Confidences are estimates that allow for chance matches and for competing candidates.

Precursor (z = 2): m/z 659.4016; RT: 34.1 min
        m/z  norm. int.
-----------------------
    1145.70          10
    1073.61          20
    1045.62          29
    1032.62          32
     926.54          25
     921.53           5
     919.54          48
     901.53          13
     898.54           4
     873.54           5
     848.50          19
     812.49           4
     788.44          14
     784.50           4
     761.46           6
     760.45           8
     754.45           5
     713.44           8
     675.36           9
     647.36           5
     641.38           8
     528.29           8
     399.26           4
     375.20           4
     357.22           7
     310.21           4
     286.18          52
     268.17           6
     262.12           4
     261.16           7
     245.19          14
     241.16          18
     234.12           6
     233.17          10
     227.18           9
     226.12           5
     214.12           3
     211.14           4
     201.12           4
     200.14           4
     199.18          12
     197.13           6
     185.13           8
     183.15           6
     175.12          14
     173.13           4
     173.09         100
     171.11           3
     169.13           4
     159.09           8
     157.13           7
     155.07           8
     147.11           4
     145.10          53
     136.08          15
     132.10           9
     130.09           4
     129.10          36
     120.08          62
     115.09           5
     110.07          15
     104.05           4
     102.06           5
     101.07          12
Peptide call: TALLASRVNFLL [confident, 99%]
Elemental formula: C61H104N16O16; Calculated monoisotopic mass: 1316.7816 Da; Bond coverage: 9 of 11; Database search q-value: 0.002; Stretches of unproven order: T1-A2, V8-N9
Interpreted peaks:
y1+	132.10
y2+	245.19
y6+	761.46
y7+	848.50
y8+	919.54
y9+	1032.62
y10+	1145.70
b2+	173.09
b3+	286.18
b4+	399.26
b7+	713.44
b7++	357.22
b9+	926.54
b10+	1073.61
y2-H2O+	227.18
y8-H2O+	901.53
b3-H2O+	268.17
a2+	145.10
a10+	1045.62
int. AL-CO	157.13
int. AL	185.13
int. VN	214.12
int. FL-CO	233.17
int. NF-CO	234.12
int. FL	261.16
int. NF	262.12
int. NFL	375.20
immonium F	120.08

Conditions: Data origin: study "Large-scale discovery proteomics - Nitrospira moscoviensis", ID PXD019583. Species: Nitrospira moscoviensis. Conditions of this sample: strain: M-1; genome: NZ_CP011801.1; material: cells; medium: NOB mineral salts medium with nitrite; setting: membrane bioreactor, steady state; extract: membrane protein fraction (DDM solubilised). Proteolysis was carried out with trypsin. The spectra were recorded on Q Exactive.